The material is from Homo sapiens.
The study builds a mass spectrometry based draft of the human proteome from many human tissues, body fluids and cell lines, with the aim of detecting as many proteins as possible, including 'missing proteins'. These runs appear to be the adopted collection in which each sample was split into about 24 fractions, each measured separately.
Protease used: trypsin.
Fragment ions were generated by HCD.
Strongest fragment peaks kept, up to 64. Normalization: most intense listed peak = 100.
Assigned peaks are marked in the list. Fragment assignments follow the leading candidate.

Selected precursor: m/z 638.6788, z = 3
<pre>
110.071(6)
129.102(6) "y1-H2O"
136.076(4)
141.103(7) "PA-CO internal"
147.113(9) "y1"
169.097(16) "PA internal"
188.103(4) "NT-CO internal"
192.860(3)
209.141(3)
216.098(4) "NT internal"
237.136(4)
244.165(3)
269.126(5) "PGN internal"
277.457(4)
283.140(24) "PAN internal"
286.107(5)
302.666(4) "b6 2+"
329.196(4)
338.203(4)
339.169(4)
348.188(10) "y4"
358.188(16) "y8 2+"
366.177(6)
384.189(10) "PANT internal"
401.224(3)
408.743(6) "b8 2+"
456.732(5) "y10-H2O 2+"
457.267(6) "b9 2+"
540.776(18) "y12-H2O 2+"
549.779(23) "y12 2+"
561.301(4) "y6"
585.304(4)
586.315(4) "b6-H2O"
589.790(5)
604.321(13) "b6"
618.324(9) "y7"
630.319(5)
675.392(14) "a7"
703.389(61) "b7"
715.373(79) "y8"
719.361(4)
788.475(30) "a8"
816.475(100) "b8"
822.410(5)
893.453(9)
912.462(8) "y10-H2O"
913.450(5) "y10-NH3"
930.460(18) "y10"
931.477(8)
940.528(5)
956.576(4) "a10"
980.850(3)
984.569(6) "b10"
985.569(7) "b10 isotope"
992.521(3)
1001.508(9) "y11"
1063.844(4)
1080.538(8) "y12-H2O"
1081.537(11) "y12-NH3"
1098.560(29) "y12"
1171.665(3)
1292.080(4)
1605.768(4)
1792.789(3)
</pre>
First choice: AFRGATVLPANTPGNVGSGK
Estimated confidence: very high
PTMs: none
Theoretical neutral mass: 1913.0119 Da
Error: +1.4 ppm
Bond coverage: 10 of 19
Protein match: Oxysterol-binding protein 1 (OSBP, P22059)
Position in protein: 321-340
Species: Homo sapiens
Neutral mass: 1913.015 Da